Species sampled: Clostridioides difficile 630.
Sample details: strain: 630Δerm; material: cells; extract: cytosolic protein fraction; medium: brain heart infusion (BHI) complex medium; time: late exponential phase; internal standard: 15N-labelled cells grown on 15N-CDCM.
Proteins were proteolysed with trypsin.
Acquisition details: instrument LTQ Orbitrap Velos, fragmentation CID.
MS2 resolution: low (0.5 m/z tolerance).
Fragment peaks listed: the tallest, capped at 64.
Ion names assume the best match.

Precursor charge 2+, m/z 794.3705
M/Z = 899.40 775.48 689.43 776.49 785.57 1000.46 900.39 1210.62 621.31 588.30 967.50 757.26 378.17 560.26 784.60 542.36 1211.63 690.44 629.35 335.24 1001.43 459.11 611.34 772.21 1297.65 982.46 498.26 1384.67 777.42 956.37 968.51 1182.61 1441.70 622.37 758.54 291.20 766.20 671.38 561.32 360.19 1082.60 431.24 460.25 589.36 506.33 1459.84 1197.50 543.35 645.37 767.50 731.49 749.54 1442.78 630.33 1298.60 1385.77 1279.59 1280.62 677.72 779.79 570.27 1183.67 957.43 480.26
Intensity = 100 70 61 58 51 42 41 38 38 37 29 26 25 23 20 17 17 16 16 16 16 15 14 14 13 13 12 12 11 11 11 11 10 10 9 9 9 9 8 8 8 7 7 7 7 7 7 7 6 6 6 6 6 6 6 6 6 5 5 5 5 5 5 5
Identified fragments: 291.20 = y3 | 360.19 = y4-H2O | 378.17 = y4 | 506.33 = b4 | 570.27 = y6-H2O | 588.30 = y6 | 589.36 = y6 iso1 | 621.31 = b5 | 622.37 = b5 iso1 | 671.38 = y7-H2O | 689.43 = y7 | 690.44 = y7 iso1 | 785.57 = parent-H2O²⁺ | 899.40 = b7 | 900.39 = b7 iso1 | 967.50 = y9 | 968.51 = y9 iso1 | 982.46 = b8-H2O | 1000.46 = b8 | 1001.43 = b8 iso1 | 1082.60 = y10 | 1182.61 = a10 | 1197.50 = y11 | 1210.62 = b10 | 1211.63 = b10 iso1 | 1279.59 = b11-H2O | 1297.65 = b11 | 1298.60 = b11 iso1 | 1384.67 = b12 | 1385.77 = b12 iso1 | 1441.70 = b13 | 1442.78 = b13 iso1
Peptide call: AYRDDYDTPISSGK (confident)
Mods: none
Elemental formula: C68H102N18O26
Calculated monoisotopic mass: 1586.7213 Da
Error: +3.3 ppm
Backbone bonds with an ion: 9 of 13
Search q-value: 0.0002
Protein match: Glutamate synthase (aspB1, Q18C58)
Residues whose order the peaks leave open: A1-R3, Y6-D7, P9-I10